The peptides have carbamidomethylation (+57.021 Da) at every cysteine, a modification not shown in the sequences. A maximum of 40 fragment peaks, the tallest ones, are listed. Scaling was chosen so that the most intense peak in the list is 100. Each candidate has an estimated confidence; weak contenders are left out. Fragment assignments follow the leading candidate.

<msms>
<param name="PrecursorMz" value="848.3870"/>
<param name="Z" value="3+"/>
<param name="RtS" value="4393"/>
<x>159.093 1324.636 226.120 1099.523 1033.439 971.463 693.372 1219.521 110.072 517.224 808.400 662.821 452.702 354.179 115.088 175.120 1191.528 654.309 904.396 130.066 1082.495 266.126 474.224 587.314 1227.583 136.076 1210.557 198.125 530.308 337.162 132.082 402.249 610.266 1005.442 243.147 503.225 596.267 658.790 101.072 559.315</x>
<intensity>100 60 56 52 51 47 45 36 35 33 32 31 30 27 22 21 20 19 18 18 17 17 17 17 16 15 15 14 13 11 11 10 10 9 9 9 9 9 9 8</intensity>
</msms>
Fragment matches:
175.120 → y_1 +R
402.249 → y_3 +NI
530.308 → y_4 +Q
693.372 → y_5 +Y
808.400 → y_6 +D
971.463 → y_7 +Y
1099.523 → y_8 +Q
1227.583 → y_9 +Q
1324.636 → y_10 +P
662.821 → y_10^2+
266.126 → b_2 +HQ
337.162 → b_3 +A
474.224 → b_4 +H
587.314 → b_5 +L
904.396 → b_8 +SDD
452.702 → b_8^2+
1033.439 → b_9 +E
517.224 → b_9^2+
1219.521 → b_10 +W
610.266 → b_10^2+
658.790 → b_11^2+ +P
1082.495 → y_8-NH3
1210.557 → y_9-NH3
654.309 → y_10-NH3^2+
559.315 → a_5
1005.442 → a_9
1191.528 → a_10
198.125 → internal PQ-CO
226.120 → internal PQ
354.179 → internal PQQ
101.072 → Imm-Q
110.072 → Imm-H
136.076 → Imm-Y
159.093 → Imm-W
Best candidate: HQAHLSDDEWPQQYDYQNIR - high
Share of listed intensity explained: 92% | Backbone bonds with an ion: 15 of 19 | Source protein: Cytochrome c oxidase subunit (COX13, Q5ALV9) | Position in protein: 89-108 | Precursor neutral mass: 2542.139 Da | Order not fixed by the main ion series: H1-Q2, S6-D8, N18-I19

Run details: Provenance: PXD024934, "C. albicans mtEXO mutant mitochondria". The sample was sourced from Candida albicans. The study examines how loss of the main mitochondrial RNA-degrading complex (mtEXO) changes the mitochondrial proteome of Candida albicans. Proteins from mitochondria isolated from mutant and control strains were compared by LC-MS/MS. Conditions of this sample: material: isolated mitochondria; extract: FASP trypsin digest. Digested with trypsin. The mass spectrometer used was LTQ Orbitrap Elite, with HCD as the fragmentation method.